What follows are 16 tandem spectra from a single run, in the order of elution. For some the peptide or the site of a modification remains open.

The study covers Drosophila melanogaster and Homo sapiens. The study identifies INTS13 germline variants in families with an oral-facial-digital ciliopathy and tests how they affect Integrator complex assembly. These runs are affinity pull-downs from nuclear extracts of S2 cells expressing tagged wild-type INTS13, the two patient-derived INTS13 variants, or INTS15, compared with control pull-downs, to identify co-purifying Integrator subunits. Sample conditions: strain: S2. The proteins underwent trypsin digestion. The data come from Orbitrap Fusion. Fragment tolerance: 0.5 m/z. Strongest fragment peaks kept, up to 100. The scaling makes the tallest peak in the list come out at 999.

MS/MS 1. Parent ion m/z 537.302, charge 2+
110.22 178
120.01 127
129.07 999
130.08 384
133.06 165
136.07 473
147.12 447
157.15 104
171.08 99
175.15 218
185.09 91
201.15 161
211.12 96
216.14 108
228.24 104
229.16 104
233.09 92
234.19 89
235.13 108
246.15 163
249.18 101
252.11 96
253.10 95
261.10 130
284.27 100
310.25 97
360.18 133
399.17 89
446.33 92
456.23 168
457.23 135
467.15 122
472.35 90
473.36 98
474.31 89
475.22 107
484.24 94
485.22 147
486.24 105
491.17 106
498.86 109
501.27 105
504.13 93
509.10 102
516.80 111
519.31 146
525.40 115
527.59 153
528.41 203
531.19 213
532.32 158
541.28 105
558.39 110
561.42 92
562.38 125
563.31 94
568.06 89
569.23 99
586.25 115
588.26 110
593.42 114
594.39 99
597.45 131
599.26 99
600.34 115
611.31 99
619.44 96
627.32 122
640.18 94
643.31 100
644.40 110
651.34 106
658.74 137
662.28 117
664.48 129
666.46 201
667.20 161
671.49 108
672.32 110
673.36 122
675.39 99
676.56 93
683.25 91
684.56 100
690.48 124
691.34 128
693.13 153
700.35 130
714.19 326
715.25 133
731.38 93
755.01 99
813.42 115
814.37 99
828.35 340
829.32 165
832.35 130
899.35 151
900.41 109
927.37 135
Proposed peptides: no reliable match
Measured neutral mass: 1072.589 Da

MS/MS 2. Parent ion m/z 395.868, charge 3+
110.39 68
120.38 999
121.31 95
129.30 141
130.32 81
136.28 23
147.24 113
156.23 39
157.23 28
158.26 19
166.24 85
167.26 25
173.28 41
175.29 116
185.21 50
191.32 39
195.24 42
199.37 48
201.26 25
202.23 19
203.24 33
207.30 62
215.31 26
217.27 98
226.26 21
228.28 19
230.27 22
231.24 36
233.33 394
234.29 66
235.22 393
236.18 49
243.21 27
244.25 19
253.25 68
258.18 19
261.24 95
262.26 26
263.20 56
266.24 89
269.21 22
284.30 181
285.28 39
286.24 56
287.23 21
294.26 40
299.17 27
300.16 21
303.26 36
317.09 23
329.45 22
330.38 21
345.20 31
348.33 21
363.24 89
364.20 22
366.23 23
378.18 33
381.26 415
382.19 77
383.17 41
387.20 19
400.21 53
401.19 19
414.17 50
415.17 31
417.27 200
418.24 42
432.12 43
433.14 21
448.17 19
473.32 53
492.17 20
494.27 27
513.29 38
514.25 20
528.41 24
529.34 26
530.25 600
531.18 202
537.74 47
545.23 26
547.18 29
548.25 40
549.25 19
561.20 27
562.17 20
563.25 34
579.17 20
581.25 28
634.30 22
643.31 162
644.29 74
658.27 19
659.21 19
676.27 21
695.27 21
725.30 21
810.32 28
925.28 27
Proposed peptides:
* IFDDNSIPHK (90%)
Bond coverage: 4 of 9
Measured neutral mass: 1184.582 Da
Peak annotations: 147.24 is y(1) | 284.30 is y(2) | 381.26 is y(3) | 261.24 is b(2) | 129.30 is y(1)-H2O | 266.24 is y(2)-H2O | 363.24 is y(3)-H2O | 233.33 is a(2) | 120.38 is immonium F | 364.20 is y(3)-H2O isotope | 382.19 is y(3) isotope

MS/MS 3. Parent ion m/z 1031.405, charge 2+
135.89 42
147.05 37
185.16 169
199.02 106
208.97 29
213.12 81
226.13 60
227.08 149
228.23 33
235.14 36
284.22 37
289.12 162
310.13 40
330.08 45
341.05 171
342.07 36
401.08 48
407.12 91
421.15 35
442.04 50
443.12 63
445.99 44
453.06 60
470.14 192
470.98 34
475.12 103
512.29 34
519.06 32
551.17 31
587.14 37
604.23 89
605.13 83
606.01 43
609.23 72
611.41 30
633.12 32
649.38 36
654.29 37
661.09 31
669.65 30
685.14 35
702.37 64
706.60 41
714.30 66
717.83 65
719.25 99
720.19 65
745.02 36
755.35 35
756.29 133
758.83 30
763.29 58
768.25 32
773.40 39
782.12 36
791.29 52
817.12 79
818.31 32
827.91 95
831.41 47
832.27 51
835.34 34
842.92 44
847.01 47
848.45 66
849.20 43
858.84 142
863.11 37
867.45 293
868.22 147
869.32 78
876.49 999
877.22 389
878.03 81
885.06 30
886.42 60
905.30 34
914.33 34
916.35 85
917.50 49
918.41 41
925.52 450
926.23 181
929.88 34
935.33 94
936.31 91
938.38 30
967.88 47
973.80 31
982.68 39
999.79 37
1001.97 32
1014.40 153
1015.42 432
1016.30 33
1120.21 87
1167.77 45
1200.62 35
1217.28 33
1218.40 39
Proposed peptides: not identified
Measured neutral mass: 2060.795 Da

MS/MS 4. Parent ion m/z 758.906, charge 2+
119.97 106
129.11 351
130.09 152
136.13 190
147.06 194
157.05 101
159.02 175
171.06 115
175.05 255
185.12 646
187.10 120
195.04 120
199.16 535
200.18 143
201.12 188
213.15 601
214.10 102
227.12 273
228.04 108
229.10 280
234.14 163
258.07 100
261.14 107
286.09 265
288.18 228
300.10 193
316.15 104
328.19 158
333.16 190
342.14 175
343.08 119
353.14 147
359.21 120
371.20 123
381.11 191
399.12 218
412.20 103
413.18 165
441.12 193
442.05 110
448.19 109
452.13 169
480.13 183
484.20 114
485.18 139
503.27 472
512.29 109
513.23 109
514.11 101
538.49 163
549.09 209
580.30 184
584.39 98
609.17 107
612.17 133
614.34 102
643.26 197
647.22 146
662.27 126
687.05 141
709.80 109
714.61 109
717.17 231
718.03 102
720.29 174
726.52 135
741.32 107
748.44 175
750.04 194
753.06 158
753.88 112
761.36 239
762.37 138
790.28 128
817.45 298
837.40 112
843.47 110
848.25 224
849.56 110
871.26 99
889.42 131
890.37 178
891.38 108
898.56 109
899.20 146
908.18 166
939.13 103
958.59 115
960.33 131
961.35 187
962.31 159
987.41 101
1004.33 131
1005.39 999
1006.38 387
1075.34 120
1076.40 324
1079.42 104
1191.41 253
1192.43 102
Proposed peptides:
* VLLDAPC[+57.0215]TGTGVVSK (99%)
Bond coverage: 10 of 14
Measured neutral mass: 1515.797 Da
Peak annotations: 147.06 is y(1) | 234.14 is y(2) | 333.16 is y(3) | 647.22 is y(7) | 748.44 is y(8) | 1005.39 is y(10) | 503.27 is y(10)++ | 1076.40 is y(11) | 1191.41 is y(12) | 213.15 is b(2) | 441.12 is b(4) | 512.29 is b(5) | 609.17 is b(6) | 129.11 is y(1)-H2O | 890.37 is y(9)-H2O | 987.41 is y(10)-H2O | 195.04 is b(2)-H2O | 185.12 is a(2) | 413.18 is a(4) | 484.20 is a(5) | 750.04 is parent-H2O++ | 891.38 is y(9)-H2O isotope | 1006.38 is y(10) isotope | 1192.43 is y(12) isotope

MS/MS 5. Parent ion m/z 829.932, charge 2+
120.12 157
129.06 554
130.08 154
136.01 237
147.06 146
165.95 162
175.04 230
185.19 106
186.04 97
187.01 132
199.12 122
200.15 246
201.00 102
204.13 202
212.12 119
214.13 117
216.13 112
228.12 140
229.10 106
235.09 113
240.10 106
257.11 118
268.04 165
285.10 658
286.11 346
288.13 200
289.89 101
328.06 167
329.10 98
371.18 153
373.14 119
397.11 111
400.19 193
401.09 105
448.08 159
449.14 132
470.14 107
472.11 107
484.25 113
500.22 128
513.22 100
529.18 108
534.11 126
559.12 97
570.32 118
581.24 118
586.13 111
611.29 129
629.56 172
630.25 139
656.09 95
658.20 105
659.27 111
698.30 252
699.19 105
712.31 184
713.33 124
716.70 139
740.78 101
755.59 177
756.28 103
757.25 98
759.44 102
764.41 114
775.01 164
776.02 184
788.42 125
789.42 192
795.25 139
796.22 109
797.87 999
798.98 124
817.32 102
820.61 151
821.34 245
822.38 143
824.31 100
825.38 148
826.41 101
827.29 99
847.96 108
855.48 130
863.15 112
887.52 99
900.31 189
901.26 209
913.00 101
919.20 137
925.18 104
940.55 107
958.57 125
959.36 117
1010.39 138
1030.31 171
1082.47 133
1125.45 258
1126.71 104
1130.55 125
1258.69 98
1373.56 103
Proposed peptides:
* ESAIKELEQLQNEK (55%)
Measured neutral mass: 1657.849 Da
Peak annotations: 147.06 is y(1) | 759.44 is y(6) | 1130.55 is y(9) | 1258.69 is y(10) | 288.13 is b(3) | 529.18 is b(5) | 658.20 is b(6) | 129.06 is y(1)-H2O | 500.22 is y(4)-H2O | 199.12 is b(2)-H2O | 373.14 is a(4) or y(3)-NH3 | 630.25 is a(6) or y(10)++

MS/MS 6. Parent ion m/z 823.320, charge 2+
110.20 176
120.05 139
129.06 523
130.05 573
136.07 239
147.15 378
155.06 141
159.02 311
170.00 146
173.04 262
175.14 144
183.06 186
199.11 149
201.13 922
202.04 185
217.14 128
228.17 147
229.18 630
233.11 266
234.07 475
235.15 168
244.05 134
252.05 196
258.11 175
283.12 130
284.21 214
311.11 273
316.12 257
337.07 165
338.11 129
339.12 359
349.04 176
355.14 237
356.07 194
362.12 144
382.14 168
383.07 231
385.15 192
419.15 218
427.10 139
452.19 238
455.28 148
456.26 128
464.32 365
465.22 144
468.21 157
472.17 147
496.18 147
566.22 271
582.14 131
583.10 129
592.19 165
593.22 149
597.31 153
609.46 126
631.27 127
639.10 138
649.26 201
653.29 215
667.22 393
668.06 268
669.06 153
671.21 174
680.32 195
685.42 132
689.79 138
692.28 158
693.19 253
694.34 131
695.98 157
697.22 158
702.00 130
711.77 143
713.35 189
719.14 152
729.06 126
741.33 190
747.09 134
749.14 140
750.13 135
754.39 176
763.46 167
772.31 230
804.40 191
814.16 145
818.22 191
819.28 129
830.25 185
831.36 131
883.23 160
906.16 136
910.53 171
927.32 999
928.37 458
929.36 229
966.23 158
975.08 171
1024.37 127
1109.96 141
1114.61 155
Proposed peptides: unidentified
Measured neutral mass: 1644.625 Da

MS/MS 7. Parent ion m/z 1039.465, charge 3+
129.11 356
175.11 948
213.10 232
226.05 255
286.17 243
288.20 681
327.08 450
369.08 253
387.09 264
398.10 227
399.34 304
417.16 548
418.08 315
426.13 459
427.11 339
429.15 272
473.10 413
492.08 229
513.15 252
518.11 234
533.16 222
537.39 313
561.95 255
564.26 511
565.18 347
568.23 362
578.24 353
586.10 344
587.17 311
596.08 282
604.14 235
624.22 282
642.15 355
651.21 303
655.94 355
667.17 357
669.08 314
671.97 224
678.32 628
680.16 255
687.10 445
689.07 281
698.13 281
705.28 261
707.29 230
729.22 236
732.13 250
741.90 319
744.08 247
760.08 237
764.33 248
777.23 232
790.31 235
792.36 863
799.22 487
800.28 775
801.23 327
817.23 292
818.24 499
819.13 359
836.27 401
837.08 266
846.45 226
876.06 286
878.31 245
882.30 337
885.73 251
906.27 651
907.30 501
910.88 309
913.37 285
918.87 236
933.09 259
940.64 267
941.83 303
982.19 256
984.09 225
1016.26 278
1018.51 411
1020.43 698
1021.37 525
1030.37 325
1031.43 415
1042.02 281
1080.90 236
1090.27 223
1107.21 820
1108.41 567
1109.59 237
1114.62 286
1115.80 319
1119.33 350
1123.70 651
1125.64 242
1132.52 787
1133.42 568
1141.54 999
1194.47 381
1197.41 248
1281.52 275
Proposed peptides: not identified
Measured neutral mass: 3115.373 Da

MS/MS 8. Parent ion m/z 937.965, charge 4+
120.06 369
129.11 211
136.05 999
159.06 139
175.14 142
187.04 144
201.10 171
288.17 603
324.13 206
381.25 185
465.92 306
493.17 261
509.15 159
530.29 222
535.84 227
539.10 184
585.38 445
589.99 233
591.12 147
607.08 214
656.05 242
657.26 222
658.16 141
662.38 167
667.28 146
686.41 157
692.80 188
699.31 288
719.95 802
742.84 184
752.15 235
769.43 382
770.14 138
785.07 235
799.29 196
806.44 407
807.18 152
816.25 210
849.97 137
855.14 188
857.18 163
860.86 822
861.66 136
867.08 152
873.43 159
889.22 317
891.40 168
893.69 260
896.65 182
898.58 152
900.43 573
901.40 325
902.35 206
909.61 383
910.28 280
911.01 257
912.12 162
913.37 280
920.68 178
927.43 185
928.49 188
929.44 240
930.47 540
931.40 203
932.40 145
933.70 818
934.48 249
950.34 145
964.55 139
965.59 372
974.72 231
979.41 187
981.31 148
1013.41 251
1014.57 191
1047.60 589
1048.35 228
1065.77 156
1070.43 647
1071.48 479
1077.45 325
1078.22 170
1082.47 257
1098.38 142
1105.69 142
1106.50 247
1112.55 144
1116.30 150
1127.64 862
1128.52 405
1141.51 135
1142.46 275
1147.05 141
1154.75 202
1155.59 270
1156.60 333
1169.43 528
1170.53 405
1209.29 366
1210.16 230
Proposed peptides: no reliable match
Measured neutral mass: 3747.831 Da

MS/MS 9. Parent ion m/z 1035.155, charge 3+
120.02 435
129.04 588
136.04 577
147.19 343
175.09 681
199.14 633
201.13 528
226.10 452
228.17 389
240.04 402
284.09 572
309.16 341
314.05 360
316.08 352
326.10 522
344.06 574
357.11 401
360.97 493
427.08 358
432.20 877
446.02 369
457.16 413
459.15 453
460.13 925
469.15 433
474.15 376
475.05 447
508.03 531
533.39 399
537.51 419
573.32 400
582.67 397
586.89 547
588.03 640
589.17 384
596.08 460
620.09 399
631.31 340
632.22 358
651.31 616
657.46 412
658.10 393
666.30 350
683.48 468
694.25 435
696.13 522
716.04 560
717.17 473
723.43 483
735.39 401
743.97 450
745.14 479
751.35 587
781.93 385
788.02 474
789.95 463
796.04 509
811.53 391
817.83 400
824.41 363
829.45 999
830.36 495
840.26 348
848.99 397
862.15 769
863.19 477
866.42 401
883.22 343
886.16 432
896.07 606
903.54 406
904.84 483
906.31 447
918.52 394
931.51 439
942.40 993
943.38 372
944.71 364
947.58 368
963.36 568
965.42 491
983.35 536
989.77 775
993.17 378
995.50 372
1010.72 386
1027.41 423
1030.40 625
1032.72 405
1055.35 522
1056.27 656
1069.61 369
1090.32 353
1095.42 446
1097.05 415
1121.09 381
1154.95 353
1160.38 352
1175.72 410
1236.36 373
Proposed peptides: no peptide assigned
Measured neutral mass: 3102.443 Da

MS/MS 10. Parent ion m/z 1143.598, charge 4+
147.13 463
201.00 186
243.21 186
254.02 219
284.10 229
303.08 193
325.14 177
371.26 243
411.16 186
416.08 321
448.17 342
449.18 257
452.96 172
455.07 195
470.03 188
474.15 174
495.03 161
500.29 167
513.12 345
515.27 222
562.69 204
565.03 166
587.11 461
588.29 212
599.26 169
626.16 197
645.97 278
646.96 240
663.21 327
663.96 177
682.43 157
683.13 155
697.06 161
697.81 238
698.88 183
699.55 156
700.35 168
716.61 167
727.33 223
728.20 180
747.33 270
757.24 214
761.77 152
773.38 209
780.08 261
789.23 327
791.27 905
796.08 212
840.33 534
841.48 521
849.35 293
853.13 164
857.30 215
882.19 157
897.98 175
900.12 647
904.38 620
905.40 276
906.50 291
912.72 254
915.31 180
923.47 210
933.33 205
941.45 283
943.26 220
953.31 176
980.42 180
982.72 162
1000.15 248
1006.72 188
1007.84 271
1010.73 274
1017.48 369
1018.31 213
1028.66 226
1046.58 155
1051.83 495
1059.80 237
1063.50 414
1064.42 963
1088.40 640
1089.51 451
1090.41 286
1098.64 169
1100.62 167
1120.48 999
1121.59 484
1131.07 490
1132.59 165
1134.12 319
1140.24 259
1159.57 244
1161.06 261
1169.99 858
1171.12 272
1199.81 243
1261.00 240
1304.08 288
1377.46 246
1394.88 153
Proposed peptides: not identified
Measured neutral mass: 4570.363 Da

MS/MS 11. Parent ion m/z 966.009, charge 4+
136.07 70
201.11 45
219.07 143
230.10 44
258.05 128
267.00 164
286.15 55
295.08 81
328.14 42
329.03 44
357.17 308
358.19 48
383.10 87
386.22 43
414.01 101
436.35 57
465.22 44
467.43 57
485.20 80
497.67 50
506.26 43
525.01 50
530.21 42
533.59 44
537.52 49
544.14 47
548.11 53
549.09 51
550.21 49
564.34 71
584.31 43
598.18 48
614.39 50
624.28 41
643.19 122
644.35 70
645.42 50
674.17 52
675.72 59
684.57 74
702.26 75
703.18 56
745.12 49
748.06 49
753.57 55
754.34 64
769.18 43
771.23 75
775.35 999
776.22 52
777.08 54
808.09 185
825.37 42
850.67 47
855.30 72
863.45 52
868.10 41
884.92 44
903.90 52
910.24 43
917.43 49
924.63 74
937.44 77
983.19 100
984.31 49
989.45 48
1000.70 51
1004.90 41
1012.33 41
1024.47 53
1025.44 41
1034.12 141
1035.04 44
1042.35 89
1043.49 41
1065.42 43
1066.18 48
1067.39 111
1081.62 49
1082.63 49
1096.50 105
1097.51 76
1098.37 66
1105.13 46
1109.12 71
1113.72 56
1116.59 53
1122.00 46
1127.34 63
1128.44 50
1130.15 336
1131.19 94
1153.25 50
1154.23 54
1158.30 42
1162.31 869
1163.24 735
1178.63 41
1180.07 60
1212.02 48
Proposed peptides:
* YMPGVEFLGATDSAVPC[+57.0215]AM[+15.9949]LLNLAQVLQEQLKPLK (98%)
Bond coverage: 9 of 34
Measured neutral mass: 3860.007 Da
Peak annotations: 357.17 is y(3) | 485.20 is y(4) | 1096.50 is y(9) | 1162.31 is y(20)++ | 775.35 is y(20)+++ | 808.09 is y(21)+++ | 295.08 is b(2) | 548.11 is b(5) | 937.44 is b(8) | 1065.42 is b(10) | 267.00 is a(2) | 358.19 is y(3) isotope | 1097.51 is y(9) isotope

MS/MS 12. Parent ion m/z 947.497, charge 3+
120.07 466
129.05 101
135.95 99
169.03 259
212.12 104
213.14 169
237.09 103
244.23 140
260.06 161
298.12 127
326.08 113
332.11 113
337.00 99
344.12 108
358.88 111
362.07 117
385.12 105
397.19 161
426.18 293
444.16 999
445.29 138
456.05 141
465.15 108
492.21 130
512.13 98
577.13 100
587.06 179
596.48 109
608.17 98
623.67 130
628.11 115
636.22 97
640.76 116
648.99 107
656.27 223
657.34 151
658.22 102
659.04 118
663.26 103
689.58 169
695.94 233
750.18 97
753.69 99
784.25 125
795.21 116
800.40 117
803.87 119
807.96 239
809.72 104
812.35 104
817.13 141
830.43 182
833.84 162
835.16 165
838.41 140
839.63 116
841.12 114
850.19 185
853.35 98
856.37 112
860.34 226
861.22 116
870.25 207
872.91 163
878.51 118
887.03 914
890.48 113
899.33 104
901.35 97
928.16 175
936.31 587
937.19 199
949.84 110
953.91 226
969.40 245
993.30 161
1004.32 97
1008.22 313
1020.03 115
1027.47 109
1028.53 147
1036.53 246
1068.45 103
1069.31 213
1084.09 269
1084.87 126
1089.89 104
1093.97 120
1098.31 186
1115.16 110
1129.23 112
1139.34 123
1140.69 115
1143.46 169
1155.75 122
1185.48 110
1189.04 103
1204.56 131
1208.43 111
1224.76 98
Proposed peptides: unidentified
Measured neutral mass: 2839.469 Da

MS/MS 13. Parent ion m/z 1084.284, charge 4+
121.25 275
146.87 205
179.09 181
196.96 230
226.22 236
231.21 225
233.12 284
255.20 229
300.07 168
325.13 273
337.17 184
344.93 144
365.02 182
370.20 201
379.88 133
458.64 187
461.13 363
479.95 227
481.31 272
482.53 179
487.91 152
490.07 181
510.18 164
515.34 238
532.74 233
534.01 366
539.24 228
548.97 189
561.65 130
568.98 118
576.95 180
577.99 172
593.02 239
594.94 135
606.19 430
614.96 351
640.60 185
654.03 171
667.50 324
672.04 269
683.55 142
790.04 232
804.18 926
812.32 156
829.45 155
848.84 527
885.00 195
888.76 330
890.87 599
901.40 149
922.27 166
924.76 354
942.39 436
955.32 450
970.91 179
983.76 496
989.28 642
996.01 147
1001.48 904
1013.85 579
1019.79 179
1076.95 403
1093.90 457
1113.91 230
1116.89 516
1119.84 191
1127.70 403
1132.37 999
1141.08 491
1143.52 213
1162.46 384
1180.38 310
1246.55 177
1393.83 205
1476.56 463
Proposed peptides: none found
Measured neutral mass: 4333.107 Da

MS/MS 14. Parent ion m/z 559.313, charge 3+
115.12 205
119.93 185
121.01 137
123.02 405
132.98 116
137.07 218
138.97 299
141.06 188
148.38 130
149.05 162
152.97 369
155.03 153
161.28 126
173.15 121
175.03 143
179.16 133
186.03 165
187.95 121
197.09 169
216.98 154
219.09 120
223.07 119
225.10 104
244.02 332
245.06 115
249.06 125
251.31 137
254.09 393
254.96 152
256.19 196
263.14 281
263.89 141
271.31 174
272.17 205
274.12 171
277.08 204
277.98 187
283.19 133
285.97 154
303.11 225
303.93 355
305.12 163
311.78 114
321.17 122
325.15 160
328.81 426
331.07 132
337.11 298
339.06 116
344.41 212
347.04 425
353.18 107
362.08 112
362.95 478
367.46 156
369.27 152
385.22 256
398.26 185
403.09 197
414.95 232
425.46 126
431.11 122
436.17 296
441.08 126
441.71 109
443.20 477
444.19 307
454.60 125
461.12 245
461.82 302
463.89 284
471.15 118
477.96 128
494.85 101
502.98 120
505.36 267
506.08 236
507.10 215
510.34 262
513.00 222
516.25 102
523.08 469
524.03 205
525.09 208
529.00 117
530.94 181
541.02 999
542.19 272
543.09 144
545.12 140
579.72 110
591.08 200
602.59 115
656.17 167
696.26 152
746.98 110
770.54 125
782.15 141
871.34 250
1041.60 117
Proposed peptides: none found
Measured neutral mass: 1674.917 Da

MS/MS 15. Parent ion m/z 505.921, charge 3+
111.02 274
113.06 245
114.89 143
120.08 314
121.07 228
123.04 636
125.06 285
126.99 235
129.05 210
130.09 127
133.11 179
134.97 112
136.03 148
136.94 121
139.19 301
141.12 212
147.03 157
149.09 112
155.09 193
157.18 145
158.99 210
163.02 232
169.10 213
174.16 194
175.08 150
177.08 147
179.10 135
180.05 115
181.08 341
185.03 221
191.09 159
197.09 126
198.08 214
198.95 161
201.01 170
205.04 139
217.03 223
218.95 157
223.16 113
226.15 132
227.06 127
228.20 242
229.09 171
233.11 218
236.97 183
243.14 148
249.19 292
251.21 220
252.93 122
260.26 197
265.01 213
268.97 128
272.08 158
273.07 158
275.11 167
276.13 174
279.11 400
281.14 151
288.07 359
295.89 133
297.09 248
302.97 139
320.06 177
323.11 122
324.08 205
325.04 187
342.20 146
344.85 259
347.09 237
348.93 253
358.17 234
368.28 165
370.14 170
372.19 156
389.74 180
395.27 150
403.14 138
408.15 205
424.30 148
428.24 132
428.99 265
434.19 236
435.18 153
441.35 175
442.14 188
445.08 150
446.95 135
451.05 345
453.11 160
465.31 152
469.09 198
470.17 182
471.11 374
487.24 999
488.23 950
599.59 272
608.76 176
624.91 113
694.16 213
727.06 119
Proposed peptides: not identified
Measured neutral mass: 1514.741 Da

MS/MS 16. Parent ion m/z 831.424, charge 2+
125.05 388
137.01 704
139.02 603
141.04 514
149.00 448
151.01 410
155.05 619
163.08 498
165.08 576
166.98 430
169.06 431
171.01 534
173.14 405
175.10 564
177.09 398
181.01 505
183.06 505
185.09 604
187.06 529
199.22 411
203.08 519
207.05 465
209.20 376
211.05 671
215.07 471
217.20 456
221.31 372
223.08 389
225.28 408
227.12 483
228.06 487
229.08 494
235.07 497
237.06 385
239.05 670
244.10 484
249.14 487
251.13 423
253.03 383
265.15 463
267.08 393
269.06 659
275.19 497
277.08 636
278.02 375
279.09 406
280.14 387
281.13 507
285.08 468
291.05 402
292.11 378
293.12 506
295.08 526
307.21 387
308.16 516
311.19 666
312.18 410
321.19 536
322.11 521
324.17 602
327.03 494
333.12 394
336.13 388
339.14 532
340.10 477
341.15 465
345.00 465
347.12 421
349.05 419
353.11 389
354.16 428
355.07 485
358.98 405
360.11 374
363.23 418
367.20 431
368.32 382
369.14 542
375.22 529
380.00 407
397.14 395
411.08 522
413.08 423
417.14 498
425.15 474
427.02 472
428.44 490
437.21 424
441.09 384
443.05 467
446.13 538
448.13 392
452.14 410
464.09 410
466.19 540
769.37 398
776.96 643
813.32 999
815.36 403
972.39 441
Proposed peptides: unknown
Measured neutral mass: 1660.833 Da